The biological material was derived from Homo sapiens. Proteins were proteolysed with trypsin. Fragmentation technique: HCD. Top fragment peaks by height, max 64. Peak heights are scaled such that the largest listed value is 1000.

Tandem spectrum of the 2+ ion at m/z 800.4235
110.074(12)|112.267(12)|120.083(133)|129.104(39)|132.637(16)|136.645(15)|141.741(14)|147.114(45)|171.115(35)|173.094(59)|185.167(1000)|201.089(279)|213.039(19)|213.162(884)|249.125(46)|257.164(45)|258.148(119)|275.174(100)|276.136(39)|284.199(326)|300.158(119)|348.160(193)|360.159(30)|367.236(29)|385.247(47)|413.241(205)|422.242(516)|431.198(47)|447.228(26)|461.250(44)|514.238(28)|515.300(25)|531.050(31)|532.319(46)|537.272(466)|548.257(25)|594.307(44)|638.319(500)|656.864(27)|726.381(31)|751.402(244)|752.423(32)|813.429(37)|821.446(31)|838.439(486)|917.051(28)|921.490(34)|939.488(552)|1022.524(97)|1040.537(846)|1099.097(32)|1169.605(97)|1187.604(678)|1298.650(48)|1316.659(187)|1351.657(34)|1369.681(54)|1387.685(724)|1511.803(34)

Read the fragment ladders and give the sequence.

Neutral mass 1598.832 Da (precursor m/z 800.4235, 2+).

Series: y; read from: C-terminus; start: water plus a proton (19.018):
y1 147.114: +128.096 = K
y2 275.174: +128.060 = Q
y3 422.242: +147.068 = F
y4 537.272: +115.030 = perhaps D
y5 638.319: +101.047 = T
y6 751.402: +113.083 = L/I
y7 838.439: +87.037 = S
y8 939.488: +101.049 = T
y9 1040.537: +101.049 = T
y10 1187.604: +147.067 = F
y11 1316.659: +129.055 = E
y12 1387.685: +71.026 = A
How far from the last y ion to MH+? 212.15 = a gap (could be L/I + V, in either order)

b ladder, starting at 1.007 for a proton, read from the N-terminus:
b2 213.162: +212.155 = a gap (could be L/I + V, in either order)
b3 284.199: +71.037 = A
b4 413.241: +129.042 = E

Combined: [gap 212.155]AEFTTSLT[gap 115.030]FQK. These steps give only the mass of each gap. L = Leu or Ile.

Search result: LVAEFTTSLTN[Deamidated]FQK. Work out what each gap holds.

LV weighs 212.152, for the gap of 212.155.
N[Deamidated] weighs 115.027, for the gap of 115.030.
Peptide mass: 1598.819 Da (calculated).

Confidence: secure, 99%
Peak identities: 120.08 (F immonium), 129.10 (y(1)-H2O), 147.11 (y(1)), 171.12 (internal-VA), 173.09 (internal-AE-CO), 185.17 (a(2)), 201.09 (internal-AE), 213.16 (b(2)), 249.13 (internal-FT), 257.16 (y(2)-H2O), 258.15 (y(2)-NH3), 275.17 (y(2)), 276.14 (internal-FQ), 284.20 (b(3)), 300.16 (internal-VAE), 348.16 (internal-AEF), 385.25 (a(4)), 413.24 (b(4)), 422.24 (y(3)), 447.23 (internal-VAEF), 537.27 (y(4)), 594.31 (y(10)++), 638.32 (y(5)), 751.40 (y(6)), 838.44 (y(7)), 939.49 (y(8)), 1022.52 (y(9)-H2O), 1040.54 (y(9)), 1169.61 (y(10)-H2O), 1187.60 (y(10)), 1298.65 (y(11)-H2O), 1316.66 (y(11)), 1369.68 (y(12)-H2O), 1387.69 (y(12))